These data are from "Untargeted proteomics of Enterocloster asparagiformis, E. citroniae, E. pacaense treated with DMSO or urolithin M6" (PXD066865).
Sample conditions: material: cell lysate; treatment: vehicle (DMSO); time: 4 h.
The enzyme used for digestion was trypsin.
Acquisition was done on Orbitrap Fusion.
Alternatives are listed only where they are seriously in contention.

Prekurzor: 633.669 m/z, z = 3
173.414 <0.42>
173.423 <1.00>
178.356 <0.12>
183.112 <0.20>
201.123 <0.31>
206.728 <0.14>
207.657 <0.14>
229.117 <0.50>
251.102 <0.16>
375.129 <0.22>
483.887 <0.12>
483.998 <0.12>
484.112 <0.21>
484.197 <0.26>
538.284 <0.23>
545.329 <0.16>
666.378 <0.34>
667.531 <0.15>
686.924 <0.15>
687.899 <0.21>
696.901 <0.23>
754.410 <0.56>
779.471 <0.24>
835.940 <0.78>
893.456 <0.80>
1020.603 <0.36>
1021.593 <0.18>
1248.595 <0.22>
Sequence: IDYDQMIQLIKDYLK [almost certain]
Mods: none; Formula: C87H139N19O26S; Theoretical neutral mass: 1897.9859 Da; Intensity explained: 51%; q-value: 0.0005; Residues whose order the peaks leave open: Q5-I7, Q8-I10, D12-K15
Explained peaks: 201.123 [a2], 229.117 [b2], 375.129 [int(DQM)], 538.284 [y4], 666.378 [y5], 696.901 [y11²⁺], 754.410 [y12²⁺], 835.940 [y13²⁺], 893.456 [y14²⁺], 1020.603 [y8]